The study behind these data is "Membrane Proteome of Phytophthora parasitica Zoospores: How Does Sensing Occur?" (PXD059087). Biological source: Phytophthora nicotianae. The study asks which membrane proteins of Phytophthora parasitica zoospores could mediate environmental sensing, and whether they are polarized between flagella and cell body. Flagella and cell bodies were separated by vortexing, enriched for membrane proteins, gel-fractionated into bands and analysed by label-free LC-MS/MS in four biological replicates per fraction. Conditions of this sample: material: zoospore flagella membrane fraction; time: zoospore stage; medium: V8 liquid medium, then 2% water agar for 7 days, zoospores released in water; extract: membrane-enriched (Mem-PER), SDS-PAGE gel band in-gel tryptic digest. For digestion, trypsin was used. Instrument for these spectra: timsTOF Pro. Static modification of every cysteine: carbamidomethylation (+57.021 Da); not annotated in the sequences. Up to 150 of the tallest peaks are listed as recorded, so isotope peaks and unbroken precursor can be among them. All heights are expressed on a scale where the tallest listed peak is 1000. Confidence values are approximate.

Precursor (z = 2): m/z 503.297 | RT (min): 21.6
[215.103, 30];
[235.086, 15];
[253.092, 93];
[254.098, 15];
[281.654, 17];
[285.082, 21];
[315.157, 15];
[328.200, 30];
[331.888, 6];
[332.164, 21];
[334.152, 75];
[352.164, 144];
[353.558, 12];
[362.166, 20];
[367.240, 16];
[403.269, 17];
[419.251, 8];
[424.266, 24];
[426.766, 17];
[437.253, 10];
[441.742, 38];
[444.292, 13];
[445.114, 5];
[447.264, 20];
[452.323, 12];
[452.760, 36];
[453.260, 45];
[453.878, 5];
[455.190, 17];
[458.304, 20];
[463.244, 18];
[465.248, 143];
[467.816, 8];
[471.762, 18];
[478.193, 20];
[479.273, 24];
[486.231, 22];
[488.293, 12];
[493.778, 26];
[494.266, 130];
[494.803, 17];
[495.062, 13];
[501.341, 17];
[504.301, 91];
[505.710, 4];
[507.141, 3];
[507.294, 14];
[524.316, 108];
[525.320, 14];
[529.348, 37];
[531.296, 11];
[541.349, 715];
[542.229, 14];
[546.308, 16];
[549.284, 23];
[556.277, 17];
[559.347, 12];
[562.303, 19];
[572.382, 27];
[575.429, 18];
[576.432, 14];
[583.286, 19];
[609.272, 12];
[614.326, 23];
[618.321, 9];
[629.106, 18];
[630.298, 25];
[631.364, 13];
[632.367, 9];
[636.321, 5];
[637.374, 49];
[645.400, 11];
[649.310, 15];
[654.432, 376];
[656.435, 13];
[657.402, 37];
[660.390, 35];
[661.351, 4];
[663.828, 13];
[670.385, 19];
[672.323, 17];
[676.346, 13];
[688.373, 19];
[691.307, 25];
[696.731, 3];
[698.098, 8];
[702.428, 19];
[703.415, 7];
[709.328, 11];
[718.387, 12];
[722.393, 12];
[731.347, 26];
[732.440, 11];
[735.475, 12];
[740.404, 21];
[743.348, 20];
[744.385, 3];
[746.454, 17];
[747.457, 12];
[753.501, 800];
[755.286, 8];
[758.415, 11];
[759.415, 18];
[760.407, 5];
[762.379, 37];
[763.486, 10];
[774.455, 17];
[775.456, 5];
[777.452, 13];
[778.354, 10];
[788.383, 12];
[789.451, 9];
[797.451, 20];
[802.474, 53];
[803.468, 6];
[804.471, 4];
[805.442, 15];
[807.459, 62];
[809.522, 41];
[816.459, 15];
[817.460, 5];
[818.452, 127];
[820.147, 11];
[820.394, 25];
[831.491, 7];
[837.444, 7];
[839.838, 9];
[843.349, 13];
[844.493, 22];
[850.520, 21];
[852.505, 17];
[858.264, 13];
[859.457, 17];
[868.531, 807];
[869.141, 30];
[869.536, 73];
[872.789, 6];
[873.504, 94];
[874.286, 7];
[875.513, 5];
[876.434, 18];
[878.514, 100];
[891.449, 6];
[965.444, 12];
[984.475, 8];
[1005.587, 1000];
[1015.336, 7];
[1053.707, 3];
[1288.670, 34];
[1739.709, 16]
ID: HDVLPVLGR [very strong, 99%]
Modified residues: none
Elemental formula: C45H76N14O12
Intensity explained: 64%
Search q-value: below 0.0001
Measured neutral mass: 1004.579 Da
Order taken from the database: V6-L7, G8-R9
Annotation:
215.103,internal DV
235.086,b2-H2O
253.092,b2
254.098,b2 isotope
281.654,b5++
328.200,y3-NH3
334.152,b3-H2O
352.164,b3
437.253,a4
444.292,y4
465.248,b4
524.316,y5-NH3
525.320,y5-NH3 isotope
541.349,y5
562.303,b5
654.432,y6
753.501,y7
774.455,b7
775.456,b7 isotope
850.520,y8-H2O
868.531,y8
869.536,y8 isotope
1005.587,prec